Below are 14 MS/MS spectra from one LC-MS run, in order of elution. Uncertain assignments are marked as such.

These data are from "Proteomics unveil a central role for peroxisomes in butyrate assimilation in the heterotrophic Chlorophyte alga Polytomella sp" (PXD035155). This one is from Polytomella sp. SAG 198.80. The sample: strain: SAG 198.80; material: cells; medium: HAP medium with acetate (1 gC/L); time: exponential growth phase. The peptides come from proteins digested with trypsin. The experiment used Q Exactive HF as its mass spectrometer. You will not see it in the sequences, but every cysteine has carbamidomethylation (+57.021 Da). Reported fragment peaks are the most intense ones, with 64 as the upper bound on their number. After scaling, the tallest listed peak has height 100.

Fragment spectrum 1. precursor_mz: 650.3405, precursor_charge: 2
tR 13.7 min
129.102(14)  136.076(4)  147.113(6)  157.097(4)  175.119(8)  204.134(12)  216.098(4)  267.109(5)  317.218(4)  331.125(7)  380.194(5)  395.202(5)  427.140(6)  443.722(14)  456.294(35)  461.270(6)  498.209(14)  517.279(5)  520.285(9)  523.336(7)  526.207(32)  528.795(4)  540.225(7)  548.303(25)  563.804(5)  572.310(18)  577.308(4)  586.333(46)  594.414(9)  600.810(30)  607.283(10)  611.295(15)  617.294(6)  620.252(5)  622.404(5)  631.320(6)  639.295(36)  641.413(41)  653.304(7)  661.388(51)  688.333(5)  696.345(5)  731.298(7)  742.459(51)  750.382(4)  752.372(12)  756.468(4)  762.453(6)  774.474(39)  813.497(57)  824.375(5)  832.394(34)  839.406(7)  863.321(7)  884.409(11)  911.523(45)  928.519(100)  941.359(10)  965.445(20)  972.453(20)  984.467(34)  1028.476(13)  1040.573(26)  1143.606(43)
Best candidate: no reliable match

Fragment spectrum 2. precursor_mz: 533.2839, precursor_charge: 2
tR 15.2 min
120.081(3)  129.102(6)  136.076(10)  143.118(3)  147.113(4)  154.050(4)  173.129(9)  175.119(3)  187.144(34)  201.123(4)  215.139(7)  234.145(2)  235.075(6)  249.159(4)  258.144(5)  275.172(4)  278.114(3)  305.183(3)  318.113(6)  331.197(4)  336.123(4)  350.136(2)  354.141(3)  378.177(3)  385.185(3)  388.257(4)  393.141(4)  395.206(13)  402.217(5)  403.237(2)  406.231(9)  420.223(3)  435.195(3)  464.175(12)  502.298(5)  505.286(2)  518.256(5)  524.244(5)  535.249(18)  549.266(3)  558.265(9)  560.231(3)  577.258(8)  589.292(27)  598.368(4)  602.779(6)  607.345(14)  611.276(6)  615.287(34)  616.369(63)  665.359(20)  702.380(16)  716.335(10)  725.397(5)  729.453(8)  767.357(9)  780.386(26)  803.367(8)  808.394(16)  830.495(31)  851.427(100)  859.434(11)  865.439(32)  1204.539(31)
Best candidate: SIYLADGGAAK [strong, 90%]
Matched peaks:
  147.113 y1
  403.237 y5
  518.256 y6
  589.292 y7
  702.380 y8
  865.439 y9
  201.123 b2
  129.102 y1-H2O
  173.129 a2
  136.076 imm. Y
Another precursor seems to contribute: SM[Oxidation]TLPLTASK/2 at m/z 532.79, with y2 234.145, b2 235.075, y3 305.183, b3 336.123, y4 406.231, y6 616.369, y7 729.453, y8 830.495

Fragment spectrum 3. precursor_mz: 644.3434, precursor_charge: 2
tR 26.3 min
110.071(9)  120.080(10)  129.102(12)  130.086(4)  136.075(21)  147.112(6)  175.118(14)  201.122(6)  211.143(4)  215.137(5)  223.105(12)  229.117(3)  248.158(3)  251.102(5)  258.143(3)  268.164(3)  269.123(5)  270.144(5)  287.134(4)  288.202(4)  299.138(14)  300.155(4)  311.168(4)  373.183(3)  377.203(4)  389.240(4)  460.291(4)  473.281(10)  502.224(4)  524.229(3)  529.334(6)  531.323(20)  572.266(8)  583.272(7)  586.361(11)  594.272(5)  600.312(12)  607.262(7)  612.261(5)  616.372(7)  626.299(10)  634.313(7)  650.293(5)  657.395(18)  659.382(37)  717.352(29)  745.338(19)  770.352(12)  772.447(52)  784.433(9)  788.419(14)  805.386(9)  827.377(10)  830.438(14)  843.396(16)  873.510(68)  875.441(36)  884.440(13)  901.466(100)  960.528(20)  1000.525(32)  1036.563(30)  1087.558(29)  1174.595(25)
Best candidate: unassigned

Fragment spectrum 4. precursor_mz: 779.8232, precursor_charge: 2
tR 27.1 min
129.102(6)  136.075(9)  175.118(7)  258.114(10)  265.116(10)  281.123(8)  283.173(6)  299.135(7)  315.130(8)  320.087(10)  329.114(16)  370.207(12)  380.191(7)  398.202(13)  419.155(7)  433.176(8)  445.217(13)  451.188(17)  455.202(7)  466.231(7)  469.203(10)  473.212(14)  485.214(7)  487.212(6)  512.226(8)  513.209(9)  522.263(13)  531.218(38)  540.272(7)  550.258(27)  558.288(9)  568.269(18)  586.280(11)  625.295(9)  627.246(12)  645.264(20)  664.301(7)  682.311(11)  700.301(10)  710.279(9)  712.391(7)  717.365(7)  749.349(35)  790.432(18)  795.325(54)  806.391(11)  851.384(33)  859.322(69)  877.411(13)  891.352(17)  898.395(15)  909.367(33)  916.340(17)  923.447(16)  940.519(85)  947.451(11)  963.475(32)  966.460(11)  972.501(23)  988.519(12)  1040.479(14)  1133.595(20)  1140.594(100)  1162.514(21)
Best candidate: STSGPGVGGPGGFGDM[Oxidation]Y [strong, 90%]
Matched peaks:
  329.114 y2
  859.322 y8
  916.340 y9
  487.212 b6
  586.280 b7
  265.116 y2-CH4SO
  795.325 y8-CH4SO
  909.367 y10-CH4SO
  1162.514 y13-CH4SO
  315.130 b4-H2O
  469.203 b6-H2O
  568.269 b7-H2O
  625.295 b8-H2O
  682.311 b9-H2O
  1040.479 b13-H2O
  558.288 a7
  136.075 imm. Y

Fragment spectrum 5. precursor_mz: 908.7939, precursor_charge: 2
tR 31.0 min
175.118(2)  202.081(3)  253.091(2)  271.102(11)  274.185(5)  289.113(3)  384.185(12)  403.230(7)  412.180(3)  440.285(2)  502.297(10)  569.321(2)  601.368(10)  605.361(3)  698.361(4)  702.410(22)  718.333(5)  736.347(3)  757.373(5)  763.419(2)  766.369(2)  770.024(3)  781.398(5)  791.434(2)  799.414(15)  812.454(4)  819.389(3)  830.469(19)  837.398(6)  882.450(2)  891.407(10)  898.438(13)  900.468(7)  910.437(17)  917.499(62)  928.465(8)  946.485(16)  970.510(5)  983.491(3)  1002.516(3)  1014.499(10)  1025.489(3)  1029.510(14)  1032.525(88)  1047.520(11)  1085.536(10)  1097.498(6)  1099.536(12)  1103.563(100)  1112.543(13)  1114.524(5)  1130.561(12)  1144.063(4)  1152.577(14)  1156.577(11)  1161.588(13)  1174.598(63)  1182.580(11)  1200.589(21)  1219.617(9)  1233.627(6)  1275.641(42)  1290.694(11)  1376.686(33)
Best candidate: unknown

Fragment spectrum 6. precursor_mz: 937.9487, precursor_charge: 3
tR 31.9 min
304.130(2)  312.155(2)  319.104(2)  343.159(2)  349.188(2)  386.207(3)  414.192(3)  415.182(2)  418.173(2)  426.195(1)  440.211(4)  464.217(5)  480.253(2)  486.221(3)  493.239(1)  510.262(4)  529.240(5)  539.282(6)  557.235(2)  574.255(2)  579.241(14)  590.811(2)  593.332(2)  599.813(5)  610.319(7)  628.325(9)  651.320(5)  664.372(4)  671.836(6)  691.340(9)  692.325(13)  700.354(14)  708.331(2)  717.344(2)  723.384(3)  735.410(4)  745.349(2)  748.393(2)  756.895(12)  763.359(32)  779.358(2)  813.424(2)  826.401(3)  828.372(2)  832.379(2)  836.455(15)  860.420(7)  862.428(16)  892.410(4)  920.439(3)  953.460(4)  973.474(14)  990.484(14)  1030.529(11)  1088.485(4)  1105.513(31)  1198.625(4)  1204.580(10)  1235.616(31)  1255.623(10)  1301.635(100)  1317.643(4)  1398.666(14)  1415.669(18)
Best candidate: not identified

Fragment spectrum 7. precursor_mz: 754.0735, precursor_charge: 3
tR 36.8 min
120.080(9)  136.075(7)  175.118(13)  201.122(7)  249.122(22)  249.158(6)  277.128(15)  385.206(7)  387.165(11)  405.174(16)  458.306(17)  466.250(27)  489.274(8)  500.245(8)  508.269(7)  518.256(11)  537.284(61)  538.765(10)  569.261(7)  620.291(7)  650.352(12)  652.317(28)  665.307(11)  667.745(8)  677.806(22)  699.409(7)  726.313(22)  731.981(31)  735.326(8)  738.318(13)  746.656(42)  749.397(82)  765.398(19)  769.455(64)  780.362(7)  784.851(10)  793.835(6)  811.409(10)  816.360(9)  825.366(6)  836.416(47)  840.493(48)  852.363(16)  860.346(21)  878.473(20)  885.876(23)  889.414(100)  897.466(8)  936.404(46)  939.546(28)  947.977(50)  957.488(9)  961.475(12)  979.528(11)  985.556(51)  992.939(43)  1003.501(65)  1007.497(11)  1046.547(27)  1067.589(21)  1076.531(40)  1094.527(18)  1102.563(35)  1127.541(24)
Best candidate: LASHQLVEESVQVAPVDGILR [very strong, 99%]
Matched peaks:
  175.118 y1
  458.306 y4
  769.455 y7
  840.493 y8
  939.546 y9
  537.284 b5
  650.352 b6
  878.473 b8
  1007.497 b9
  1094.527 b10
  1076.531 b10-H2O
  538.765 b10-H2O^2+
  385.206 int VDGI

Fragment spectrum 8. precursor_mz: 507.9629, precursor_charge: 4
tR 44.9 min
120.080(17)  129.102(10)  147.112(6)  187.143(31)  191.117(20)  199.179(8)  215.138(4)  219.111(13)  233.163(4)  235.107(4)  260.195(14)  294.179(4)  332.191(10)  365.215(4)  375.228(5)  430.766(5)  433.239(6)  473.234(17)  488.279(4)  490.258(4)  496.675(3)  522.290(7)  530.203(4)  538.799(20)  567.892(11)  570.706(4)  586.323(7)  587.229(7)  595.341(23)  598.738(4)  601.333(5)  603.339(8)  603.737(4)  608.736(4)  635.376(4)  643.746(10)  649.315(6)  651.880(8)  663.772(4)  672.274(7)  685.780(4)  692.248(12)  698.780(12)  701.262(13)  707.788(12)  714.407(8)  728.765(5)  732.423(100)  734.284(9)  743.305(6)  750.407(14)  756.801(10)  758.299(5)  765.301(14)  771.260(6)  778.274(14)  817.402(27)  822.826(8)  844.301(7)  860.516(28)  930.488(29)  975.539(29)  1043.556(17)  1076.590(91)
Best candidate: no confident match

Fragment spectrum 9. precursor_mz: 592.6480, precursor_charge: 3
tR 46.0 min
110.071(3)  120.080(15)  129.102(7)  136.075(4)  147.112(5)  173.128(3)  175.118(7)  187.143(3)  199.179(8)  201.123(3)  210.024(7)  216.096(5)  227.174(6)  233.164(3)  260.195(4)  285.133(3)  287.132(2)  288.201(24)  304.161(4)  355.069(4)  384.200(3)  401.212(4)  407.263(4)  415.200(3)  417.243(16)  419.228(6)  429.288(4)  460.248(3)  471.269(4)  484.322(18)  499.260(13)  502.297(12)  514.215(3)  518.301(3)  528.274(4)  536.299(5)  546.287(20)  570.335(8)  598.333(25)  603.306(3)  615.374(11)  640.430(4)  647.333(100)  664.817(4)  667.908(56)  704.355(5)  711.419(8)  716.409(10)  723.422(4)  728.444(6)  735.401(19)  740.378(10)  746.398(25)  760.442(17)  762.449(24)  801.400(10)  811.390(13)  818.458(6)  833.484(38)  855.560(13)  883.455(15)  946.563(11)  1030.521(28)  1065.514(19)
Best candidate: no reliable match

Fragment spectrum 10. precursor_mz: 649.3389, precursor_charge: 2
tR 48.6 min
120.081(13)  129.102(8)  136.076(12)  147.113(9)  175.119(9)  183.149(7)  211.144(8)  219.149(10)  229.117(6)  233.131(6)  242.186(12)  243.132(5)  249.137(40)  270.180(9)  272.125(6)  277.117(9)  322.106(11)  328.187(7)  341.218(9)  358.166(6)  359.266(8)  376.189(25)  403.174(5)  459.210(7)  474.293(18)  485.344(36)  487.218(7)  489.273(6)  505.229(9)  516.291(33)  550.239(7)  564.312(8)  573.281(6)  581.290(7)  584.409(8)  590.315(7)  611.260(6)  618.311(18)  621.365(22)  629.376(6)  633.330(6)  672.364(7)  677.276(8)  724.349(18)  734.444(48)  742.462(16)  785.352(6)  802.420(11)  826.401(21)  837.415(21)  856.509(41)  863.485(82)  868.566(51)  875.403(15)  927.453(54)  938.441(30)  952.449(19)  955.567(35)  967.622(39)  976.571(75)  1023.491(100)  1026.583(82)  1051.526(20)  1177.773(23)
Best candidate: FVLDEITDFAK [very weak, 30%]
Matched peaks:
  147.113 y1
  581.290 y5
  938.441 y8
  1051.526 y9
  129.102 y1-H2O
  219.149 a2
  120.081 imm. F

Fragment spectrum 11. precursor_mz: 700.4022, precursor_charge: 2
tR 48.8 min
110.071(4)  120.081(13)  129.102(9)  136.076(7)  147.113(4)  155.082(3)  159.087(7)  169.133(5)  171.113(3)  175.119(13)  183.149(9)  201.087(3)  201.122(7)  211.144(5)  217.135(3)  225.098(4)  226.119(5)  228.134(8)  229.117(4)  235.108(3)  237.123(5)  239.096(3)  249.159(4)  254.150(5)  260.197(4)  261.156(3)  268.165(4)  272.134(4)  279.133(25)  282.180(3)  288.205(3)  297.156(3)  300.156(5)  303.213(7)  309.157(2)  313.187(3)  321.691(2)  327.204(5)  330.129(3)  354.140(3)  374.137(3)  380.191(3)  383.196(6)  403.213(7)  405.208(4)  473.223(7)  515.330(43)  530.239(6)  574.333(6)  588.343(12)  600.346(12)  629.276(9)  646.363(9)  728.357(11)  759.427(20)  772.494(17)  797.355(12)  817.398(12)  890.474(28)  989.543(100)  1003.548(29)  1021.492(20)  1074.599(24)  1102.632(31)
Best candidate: LSPLGCGALASILK [strong, 85%]
Matched peaks:
  147.113 y1
  260.197 y2
  772.494 y8
  989.543 y10
  1102.632 y11
  600.346 y12^2+
  201.122 b2
  129.102 y1-H2O
  268.165 int PLG
  313.187 int GALA

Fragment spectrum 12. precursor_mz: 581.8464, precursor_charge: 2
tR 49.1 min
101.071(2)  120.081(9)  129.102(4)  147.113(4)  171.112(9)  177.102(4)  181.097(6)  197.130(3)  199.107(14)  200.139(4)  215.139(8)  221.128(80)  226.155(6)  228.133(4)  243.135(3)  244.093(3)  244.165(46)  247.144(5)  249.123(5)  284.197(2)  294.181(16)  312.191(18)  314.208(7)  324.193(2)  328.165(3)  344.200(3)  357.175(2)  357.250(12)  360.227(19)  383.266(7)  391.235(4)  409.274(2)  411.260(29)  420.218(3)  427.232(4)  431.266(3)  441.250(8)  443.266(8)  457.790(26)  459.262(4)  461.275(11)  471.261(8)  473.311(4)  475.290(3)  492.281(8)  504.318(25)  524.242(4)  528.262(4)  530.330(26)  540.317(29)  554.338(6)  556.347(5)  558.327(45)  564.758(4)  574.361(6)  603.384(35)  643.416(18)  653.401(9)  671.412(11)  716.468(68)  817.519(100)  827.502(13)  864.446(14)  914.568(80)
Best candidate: VGLFLLFEPK [very weak, 30%]
Matched peaks:
  147.113 y1
  244.165 y2
  530.330 b5
  643.416 b6
  226.155 y2-H2O
  129.102 a2
  120.081 imm. F

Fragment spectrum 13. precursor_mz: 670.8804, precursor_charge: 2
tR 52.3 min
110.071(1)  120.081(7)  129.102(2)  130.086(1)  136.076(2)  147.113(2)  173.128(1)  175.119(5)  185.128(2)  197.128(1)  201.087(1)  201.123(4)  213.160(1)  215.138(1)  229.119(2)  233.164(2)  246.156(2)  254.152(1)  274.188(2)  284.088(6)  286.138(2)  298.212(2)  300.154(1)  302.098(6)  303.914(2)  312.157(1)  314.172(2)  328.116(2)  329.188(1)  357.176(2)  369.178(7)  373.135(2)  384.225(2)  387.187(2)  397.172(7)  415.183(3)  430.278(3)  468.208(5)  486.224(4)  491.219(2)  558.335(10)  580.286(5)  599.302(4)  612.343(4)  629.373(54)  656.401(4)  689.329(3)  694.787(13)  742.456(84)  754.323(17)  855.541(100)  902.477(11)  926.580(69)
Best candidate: no peptide assigned

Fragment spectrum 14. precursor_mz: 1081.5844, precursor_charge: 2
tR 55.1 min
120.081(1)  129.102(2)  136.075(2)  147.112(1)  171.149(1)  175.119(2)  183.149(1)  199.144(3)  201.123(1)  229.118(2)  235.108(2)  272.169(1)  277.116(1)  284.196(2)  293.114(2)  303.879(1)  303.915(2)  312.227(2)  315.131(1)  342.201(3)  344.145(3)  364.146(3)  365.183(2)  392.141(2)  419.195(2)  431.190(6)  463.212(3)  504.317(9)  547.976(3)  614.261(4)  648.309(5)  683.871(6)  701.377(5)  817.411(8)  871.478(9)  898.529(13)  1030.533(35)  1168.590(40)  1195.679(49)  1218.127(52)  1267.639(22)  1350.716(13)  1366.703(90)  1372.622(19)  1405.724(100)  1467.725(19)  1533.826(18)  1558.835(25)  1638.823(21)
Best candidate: no confident match